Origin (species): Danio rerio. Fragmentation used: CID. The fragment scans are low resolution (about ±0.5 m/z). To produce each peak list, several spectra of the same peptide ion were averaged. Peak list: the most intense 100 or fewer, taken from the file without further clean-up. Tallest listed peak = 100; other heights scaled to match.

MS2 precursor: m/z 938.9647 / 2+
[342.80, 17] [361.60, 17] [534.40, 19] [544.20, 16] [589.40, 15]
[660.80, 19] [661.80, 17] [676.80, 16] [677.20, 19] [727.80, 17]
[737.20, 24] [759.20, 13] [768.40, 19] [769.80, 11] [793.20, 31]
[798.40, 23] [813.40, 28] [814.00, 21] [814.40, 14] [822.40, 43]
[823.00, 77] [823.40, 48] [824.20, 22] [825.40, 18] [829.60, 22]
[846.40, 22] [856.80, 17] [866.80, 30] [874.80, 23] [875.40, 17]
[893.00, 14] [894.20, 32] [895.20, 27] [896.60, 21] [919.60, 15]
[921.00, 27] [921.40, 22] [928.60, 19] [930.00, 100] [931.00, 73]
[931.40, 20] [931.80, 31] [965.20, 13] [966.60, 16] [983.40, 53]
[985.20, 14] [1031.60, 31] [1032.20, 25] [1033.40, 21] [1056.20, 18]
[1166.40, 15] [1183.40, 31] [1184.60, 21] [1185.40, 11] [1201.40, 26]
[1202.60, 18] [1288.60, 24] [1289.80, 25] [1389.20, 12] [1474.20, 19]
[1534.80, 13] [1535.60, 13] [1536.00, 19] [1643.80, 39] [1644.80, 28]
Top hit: KVDFVSGLHTVC[+57.0215]GAGDSK, 99%
PTMs: carbamidomethylation on C12
Molecular formula: C80H129N23O27S
Monoisotopic mass: 1875.9149 Da
Cleavages seen: 9 of 17
Stretches of unproven order: V2-D3, F4-V5, G7-L8, C12-D16, S17-K18
What each peak is: 930.00 precursor-H2O++, 983.40 b9, 822.40 b16++, 1643.80 b16, 894.20 y9, 1031.60 y10, 793.20 y8, 1183.40 b11, 1644.80 b16 isotope, 1201.40 y12, 1288.60 y13, 874.80 y17++, 846.40 b8, 1184.60 b11 isotope, 677.20 y7-NH3, 1202.60 y12 isotope, 589.40 b5, 1166.40 b11-NH3, 1534.80 y15